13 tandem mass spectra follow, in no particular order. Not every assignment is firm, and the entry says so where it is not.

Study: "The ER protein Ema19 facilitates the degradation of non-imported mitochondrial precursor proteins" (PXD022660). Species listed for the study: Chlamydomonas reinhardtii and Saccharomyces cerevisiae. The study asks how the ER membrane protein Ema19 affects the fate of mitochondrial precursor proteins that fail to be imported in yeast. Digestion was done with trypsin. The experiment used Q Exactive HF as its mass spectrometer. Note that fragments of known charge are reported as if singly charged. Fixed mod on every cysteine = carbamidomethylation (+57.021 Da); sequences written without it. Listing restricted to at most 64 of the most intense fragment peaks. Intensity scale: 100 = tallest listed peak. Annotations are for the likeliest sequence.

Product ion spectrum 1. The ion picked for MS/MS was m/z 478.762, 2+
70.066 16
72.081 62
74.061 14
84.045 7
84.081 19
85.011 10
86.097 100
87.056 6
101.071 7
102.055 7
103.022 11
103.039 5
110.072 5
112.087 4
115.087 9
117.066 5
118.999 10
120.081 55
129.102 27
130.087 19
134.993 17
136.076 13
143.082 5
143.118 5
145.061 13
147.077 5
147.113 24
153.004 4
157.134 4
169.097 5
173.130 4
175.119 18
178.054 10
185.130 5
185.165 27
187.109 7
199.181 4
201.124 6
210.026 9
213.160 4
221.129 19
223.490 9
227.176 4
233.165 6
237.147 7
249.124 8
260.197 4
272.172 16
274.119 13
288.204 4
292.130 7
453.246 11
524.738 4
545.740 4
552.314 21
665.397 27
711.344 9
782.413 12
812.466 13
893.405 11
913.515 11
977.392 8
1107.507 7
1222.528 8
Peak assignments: none
Assignment: unassigned

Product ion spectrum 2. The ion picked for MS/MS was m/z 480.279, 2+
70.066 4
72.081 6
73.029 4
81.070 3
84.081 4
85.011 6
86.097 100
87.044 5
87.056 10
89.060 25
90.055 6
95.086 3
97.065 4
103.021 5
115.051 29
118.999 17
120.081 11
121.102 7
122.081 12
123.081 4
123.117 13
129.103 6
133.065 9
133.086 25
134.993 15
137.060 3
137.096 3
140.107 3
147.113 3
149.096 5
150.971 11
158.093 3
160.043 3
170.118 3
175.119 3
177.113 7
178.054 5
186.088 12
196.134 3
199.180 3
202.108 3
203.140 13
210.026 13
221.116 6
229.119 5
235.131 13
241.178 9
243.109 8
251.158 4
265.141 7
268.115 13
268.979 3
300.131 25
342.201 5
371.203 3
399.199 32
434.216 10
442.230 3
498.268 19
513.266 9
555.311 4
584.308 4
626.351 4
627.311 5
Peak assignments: none
Assignment: none found

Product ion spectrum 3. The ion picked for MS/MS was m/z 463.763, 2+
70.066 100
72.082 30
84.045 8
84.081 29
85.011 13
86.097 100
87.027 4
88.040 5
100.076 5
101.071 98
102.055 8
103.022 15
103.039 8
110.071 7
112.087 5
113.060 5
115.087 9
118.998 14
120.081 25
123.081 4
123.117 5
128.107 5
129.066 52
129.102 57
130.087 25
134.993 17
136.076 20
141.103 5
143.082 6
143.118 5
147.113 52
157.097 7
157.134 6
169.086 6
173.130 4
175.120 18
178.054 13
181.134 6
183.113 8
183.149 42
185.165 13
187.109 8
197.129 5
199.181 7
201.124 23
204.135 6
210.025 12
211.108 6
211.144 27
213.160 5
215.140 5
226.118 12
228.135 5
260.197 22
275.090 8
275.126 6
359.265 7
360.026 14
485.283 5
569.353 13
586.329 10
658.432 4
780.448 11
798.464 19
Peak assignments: none
Assignment: no confident match

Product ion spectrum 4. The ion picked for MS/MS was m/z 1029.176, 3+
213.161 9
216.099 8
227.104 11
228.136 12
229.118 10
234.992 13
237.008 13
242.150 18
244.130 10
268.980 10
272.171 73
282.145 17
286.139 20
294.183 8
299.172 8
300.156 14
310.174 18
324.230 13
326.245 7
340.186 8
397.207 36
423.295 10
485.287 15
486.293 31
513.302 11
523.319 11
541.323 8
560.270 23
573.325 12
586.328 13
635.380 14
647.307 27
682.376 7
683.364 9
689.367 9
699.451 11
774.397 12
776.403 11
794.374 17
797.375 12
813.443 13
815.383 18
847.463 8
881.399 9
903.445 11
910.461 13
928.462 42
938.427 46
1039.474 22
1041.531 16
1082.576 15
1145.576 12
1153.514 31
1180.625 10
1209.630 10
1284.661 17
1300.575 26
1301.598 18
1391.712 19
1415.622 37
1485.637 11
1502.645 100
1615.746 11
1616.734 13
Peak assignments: none
Assignment: unidentified

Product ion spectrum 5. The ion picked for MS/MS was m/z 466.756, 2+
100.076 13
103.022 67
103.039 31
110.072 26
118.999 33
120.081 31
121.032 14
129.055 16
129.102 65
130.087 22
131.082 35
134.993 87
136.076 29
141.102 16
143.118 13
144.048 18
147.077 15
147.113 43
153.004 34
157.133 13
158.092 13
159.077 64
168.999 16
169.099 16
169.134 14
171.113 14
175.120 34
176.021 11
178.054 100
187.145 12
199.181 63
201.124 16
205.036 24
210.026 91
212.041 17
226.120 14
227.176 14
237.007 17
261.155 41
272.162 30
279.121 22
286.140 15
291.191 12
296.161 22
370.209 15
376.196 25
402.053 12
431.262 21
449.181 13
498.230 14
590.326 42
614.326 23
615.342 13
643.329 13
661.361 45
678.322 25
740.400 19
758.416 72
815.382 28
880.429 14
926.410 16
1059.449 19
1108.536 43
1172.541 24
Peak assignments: none
Assignment: not identified

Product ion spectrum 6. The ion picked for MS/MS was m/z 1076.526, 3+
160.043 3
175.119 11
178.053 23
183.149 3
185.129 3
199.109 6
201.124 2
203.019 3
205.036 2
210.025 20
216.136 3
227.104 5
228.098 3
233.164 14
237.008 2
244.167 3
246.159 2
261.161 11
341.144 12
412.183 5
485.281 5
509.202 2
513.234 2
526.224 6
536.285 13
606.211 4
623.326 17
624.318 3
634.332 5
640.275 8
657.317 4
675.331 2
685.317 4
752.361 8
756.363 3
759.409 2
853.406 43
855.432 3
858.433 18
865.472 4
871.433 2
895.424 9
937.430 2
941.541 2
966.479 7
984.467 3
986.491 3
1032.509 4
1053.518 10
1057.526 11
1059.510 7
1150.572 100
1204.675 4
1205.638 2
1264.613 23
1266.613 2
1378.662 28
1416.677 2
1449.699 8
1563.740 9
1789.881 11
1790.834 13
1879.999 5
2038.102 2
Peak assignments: none
Assignment: unassigned

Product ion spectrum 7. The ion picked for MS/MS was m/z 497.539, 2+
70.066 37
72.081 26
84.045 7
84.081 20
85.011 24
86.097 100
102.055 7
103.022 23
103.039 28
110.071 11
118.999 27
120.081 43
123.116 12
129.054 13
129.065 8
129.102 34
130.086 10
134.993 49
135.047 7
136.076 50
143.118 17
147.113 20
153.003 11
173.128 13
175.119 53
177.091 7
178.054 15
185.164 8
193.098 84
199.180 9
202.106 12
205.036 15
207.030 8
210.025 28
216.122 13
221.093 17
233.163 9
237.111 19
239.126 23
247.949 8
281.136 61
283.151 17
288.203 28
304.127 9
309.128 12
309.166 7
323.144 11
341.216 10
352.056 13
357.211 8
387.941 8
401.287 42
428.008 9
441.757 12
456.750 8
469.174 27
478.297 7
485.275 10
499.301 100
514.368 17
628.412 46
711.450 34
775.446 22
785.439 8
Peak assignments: none
Assignment: not identified

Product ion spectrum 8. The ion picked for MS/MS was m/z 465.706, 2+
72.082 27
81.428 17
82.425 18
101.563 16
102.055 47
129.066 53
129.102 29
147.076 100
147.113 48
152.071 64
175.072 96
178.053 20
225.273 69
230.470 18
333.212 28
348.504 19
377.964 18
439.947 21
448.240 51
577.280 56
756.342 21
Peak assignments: none
Assignment: unassigned

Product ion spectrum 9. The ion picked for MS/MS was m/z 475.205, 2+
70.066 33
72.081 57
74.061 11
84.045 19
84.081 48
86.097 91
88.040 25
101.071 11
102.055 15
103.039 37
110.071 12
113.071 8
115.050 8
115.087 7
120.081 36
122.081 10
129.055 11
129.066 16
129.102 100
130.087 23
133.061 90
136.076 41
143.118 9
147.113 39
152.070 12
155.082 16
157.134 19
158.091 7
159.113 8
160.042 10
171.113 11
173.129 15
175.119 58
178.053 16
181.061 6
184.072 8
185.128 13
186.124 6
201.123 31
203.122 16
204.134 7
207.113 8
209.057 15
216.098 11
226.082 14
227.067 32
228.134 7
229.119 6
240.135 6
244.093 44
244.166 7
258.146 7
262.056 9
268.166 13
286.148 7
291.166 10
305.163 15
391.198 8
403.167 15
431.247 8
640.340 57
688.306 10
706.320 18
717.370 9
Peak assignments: none
Assignment: not identified

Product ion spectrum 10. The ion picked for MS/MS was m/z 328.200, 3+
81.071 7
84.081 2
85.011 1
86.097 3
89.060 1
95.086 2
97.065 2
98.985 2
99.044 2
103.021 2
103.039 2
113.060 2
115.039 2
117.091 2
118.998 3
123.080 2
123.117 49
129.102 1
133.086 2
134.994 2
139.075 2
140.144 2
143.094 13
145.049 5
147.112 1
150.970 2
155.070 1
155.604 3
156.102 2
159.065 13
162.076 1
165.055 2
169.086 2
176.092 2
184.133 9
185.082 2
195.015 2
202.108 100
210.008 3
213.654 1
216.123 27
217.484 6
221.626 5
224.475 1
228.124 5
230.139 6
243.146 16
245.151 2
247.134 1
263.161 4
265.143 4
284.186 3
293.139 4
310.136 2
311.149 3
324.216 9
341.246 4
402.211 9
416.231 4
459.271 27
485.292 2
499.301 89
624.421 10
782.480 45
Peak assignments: none
Assignment: none found

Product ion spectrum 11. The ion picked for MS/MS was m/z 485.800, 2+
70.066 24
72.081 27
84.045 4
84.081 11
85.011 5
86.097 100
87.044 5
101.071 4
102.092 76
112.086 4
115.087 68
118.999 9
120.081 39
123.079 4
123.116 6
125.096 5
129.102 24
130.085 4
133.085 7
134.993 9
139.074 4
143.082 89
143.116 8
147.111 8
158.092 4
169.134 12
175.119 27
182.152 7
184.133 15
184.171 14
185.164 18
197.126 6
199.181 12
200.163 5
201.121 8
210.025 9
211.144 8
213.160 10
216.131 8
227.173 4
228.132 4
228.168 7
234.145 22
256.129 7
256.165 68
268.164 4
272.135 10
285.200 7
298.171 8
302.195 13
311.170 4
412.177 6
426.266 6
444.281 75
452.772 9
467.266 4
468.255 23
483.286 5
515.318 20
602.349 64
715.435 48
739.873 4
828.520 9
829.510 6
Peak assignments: none
Assignment: no confident match

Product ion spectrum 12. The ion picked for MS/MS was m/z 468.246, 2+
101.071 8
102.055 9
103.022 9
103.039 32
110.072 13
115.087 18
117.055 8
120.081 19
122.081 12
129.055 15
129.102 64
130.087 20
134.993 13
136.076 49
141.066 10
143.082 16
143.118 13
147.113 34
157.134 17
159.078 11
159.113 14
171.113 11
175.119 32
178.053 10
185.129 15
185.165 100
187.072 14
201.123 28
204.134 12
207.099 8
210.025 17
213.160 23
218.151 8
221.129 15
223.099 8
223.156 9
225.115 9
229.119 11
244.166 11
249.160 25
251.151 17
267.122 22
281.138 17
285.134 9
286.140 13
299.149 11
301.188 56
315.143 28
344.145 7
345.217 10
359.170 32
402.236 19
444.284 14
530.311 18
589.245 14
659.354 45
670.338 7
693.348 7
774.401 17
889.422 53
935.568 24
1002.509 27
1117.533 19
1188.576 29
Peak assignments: none
Assignment: no confident match

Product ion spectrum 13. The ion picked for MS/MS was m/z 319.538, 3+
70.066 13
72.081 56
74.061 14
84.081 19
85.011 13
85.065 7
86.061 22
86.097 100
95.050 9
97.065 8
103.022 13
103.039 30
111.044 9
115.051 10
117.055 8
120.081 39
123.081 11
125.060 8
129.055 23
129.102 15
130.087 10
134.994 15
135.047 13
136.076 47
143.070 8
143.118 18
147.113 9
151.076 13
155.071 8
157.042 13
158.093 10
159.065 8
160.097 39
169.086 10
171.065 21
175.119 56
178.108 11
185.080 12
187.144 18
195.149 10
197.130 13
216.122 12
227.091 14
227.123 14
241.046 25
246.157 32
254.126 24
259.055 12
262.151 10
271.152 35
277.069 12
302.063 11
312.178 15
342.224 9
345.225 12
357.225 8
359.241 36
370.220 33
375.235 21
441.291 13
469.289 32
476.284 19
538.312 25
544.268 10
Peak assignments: none
Assignment: none found